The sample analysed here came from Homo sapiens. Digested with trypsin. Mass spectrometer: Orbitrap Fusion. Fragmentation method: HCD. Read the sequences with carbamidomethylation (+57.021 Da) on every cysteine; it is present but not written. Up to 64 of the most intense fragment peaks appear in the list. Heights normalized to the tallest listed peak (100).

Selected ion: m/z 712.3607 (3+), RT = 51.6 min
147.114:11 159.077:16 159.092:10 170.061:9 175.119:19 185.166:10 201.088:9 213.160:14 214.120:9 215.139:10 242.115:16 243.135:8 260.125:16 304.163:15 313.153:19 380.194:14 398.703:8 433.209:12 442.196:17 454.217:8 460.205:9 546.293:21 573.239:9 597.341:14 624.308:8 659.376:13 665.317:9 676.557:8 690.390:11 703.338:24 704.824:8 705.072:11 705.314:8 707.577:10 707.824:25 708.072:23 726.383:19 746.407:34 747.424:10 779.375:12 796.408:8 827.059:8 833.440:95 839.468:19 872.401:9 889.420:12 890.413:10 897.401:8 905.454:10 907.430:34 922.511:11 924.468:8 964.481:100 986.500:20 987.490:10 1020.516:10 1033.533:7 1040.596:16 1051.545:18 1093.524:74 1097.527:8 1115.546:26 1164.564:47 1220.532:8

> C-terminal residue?
K (lysine).

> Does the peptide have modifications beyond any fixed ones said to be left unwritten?
Yes, this peptide has oxidation on M11.

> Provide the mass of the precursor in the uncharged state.
In daltons, 2134.060, from (m/z − 1.00728) × 3.

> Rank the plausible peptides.
ELHVGENQIEM[Oxidation]LEAEHLK (confident, 99%)

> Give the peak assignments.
{"b8": 907.430, "y9": 1115.546, "y8": 986.500, "y7": 839.468, "y6": 726.383, "y9-CH4SO": 1051.545, "y5": 597.341, "b3": 380.194, "b7": 779.375, "b8-H2O": 889.420, "y1": 147.114, "b9": 1020.516, "a2": 215.139, "b8-NH3": 890.413, "b8 2+": 454.217, "b2": 243.135, "y9-H2O": 1097.527}
Probably co-isolated: TGTAEMSSILEER, charge 2, m/z 712.34; its peaks: b2 159.077, y1 175.119, b3 260.125, y2 304.163, y3 433.209, b5 460.205, y4 546.293, y5 659.376, y6 746.407, y7 833.440, y8 964.481, y9 1093.524, y10 1164.564